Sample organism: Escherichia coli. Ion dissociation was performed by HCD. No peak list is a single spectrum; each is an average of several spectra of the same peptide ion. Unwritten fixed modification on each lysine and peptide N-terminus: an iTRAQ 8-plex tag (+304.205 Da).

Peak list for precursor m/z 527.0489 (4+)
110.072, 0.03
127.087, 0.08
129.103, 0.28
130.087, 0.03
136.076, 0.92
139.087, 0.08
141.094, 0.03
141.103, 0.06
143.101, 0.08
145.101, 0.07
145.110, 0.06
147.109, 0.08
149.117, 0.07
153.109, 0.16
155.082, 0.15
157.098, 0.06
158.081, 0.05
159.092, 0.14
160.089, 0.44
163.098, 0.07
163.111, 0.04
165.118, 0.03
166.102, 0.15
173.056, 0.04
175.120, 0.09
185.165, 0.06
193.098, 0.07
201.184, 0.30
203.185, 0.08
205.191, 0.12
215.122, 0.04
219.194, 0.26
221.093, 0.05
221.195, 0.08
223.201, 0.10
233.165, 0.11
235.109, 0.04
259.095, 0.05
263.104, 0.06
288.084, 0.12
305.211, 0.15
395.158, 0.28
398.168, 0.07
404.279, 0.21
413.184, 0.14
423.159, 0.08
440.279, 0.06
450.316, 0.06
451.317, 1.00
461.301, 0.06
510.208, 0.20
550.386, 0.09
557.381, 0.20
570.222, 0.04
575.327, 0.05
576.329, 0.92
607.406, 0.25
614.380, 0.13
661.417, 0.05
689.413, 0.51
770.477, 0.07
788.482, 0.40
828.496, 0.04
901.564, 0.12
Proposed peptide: VGDIVIFN(+0.98)DGYGVK
How sure: confident, 99%
Next best: -
Backbone bonds with an ion: 10 of 13 | Order not shown by the fragments: F7-G10
Fragment assignments: int(GV-28) = 129.10, imm(Y) = 136.08, int(GV) = 157.10, int(GD) = 173.06, int(GY-28) = 193.10, int(GY) = 221.09, int(FN(+0.98)-28) = 235.11, int(FN(+0.98)) = 263.10, int(N(+0.98)DG) = 288.08, cleaved tag = 305.21, b1 = 404.28, y1 = 451.32, b2 = 461.30, y2 = 550.39, b3 = 576.33, y3 = 607.41, a4 = 661.42, b4 = 689.41, y4 = 770.48, b5 = 788.48, b6 = 901.56